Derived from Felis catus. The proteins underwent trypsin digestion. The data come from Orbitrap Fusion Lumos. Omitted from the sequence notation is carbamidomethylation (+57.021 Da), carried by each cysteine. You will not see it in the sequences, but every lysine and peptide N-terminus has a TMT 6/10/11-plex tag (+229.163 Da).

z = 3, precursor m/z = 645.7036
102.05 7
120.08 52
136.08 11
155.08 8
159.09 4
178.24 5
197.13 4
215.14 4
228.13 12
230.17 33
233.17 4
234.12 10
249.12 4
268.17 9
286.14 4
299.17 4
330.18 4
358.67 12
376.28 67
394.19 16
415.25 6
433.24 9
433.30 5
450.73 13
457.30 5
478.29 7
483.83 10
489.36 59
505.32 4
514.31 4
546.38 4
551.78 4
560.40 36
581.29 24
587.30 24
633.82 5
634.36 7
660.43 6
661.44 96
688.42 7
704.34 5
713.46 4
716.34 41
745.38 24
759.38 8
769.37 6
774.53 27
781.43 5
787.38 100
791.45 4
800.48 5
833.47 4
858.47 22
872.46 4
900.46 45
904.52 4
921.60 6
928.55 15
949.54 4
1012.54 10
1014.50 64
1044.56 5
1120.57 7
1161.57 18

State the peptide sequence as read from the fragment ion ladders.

For precursor m/z 645.7036 and charge 3+: neutral mass 1934.089 Da.

y series, read from the C-terminus, starting from water plus a proton (19.018):
y1 376.28: +357.26 = K(+229.16)
y2 489.36: +113.08 = L/I
y3 560.40: +71.04 = A
y4 661.44: +101.04 = T
y5 774.53: +113.09 = L/I
y6 921.60: +147.07 = F
Last y ion to whole peptide (MH+): 1013.50 = a gap that this step does not resolve

b-ion series, N-terminus onward, starting at 1.007 (a proton):
b2 415.25: +414.24 = perhaps A + N, or G + Q, after taking off the terminal +229.16 (order unknown)
b4 587.30: +172.05 = perhaps D + G (order unknown)
b5 716.34: +129.04 = E
b6 787.38: +71.04 = A
b7 900.46: +113.08 = L/I
b8 1014.50: +114.04 = N
b9 1161.57: +147.07 = F

Result: {414.24}{172.05}EALNFLTALK, incomplete where a mass is shown. Read L as L or I.

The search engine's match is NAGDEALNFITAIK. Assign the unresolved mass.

Gap 414.24 -> [TMT6plex]-NA (414.243)
Gap 172.05 -> GD (172.048)
Peptide mass: 1934.088 Da (calculated).

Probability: 99%
Labelled peaks:
102.05 imm E
120.08 imm F
197.13 int(IT-H2O)
215.14 int(IT)
228.13 int(LN)
230.17 tag ion
299.17 int(ALN)
376.28 y1
415.25 b2
433.24 int(FITA)
489.36 y2
560.40 y3
587.30 b4
661.44 y4
716.34 b5
759.38 a6
769.37 b6-H2O
774.53 y5
787.38 b6
872.46 a7
900.46 b7
921.60 y6
1014.50 b8
1161.57 b9